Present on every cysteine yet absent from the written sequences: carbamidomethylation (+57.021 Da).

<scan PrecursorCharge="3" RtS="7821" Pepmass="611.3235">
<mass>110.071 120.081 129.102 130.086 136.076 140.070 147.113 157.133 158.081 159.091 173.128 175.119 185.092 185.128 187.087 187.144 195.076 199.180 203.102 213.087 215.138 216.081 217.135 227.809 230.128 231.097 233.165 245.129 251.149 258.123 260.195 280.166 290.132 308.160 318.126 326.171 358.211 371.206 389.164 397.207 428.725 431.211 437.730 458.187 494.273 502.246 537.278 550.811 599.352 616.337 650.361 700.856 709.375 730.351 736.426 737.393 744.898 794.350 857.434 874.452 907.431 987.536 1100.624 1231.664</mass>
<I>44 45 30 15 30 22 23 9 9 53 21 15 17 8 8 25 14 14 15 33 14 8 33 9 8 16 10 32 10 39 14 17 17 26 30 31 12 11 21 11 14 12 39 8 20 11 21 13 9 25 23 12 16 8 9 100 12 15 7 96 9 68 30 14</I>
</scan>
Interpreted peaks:
175.119	y1
537.278	y4
650.361	y5
737.393	y6
874.452	y7
437.730	y7²⁺
987.536	y8
494.273	y8²⁺
1100.624	y9
550.811	y9²⁺
1231.664	y10
616.337	y10²⁺
709.375	y11²⁺
744.898	y12²⁺
231.097	b2
857.434	y7-NH3
428.725	y7-H2O²⁺
700.856	y11-NH3²⁺
213.087	b2-H2O
326.171	b3-H2O
397.207	b4-H2O
203.102	a2
157.133	internal-LA-CO
185.128	internal-LA
187.144	internal-TL-CO
215.138	internal-TL
217.135	internal-MI-CO
230.128	internal-AW-CO
245.129	internal-MI
251.149	internal-LH
258.123	internal-AW
290.132	internal-WM-CO
318.126	internal-WM
371.206	internal-LAW
389.164	internal-AWM
431.211	internal-WMI
502.246	internal-LAWM
110.071	Imm-H
136.076	Imm-Y
159.091	Imm-W
Assignment: ETLAWMILHSLYQAR, 99%
Molecular formula: C84H130N22O22S
Monoisotopic mass: 1830.9451 Da
Error: +2.0 ppm
Matched intensity: 74%
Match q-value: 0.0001
Protein match: Focadhesin (Focad, A2AKG8)
Organism: Mus musculus
Neutral mass: 1830.949 Da

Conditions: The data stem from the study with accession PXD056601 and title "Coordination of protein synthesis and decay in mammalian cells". Sample: Mus musculus. Enzymatic digestion was performed using trypsin. Recorded with HCD fragmentation (instrument: Orbitrap Exploris 480).